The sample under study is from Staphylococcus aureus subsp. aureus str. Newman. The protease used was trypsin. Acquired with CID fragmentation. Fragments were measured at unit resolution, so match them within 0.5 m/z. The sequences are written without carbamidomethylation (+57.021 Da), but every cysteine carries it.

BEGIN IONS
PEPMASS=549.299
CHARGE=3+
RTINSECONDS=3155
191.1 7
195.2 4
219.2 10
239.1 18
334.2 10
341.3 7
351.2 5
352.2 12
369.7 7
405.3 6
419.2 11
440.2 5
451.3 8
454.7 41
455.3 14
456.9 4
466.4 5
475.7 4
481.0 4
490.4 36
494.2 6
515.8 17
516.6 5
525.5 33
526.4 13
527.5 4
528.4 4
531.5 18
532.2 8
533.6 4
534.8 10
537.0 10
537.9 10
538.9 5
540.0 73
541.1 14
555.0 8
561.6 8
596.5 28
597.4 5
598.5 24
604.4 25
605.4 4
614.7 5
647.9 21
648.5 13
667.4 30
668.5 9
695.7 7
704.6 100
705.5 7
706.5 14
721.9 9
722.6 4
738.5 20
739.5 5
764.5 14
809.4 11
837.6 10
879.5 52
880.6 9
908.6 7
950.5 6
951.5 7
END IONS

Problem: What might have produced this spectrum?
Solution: THLVSPAMAAAAAIHGK - 99%

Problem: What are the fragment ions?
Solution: {"y15++": 704.6, "b9++": 454.7, "b10++": 490.4, "y5": 525.5, "y7": 667.4, "y6": 596.5, "y13++": 598.5, "y14++": 647.9, "y8": 738.5, "b2": 239.1, "y16+++": 515.8, "b7": 706.5, "y5 M+1": 526.4, "b3": 352.2, "b8++": 419.2, "y9": 809.4, "b3-H2O or y7++": 334.2, "b8": 837.6, "y7 M+1": 668.5, "b15++": 721.9, "b4": 451.3, "y12++": 555.0, "y3": 341.3, "y8++": 369.7, "b9": 908.6, "y9++": 405.3, "y6 M+1": 597.4, "y8 M+1": 739.5}

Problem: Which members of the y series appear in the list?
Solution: y3, y5, y6, y7, y8, y9, y12, y13, y14, y15 and y16.

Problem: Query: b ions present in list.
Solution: b2, b3, b4, b7, b8, b9, b10 and b15.

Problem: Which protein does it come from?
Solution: 3-isopropylmalate dehydratase large subunit (leuC, A6QIQ5), residues 431 to 447.

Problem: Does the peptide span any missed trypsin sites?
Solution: Count: 0.